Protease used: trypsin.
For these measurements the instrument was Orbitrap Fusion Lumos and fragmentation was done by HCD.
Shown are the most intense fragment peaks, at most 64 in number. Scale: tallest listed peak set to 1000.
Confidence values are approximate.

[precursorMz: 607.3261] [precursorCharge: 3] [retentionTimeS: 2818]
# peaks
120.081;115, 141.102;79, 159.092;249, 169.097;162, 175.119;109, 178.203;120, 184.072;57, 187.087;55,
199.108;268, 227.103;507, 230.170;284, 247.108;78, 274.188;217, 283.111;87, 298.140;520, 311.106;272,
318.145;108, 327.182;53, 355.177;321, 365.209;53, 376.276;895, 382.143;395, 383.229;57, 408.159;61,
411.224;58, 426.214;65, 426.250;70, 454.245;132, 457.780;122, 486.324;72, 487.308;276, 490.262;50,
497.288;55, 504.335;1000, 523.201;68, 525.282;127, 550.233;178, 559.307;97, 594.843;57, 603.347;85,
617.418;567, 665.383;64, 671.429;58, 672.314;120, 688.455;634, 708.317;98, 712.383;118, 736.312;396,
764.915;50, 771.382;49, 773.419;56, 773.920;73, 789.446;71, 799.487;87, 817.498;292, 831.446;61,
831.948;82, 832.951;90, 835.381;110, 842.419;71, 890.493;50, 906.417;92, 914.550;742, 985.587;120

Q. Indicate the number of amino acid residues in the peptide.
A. The peptide is 14 residues long.

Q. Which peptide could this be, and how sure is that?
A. M[Oxidation]YAPAWVAPEALQK[TMT6plex]
Posterior probability: 0.99

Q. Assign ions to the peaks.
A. internal-AP-CO 141.10; Imm-W 159.09; internal-AP 169.10; internal-PE-CO 199.11; internal-PE 227.10; intact tag 230.17; b2-CH4SO 247.11; a2 283.11; internal-APE 298.14; b2 311.11; b3-CH4SO 318.15; internal-PAW 355.18; y1 376.28; b3 382.14; internal-PEAL 411.22; internal-APAW 426.21; internal-PAWV 454.25; y6++ 457.78; y2-H2O 486.32; y2-NH3 487.31; y2 504.34; internal-PAWVA 525.28; b5 550.23; y3 617.42; y4-NH3 671.43; b6-CH4SO 672.31; y4 688.46; a6 708.32; b6 736.31; b7-CH4SO 771.38; y5-H2O 799.49; y5 817.50; b7 835.38; b8-CH4SO 842.42; b8 906.42; y6 914.55; y7 985.59

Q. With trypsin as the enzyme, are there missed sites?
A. The peptide contains none.

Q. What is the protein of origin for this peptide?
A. Scaffold protein ILK (Ilk, O55222), residues 350 to 363.

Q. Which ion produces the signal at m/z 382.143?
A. Ion: b3. m/z: 382.143. Corresponds to the first 3 residues (MYA), charge 1+.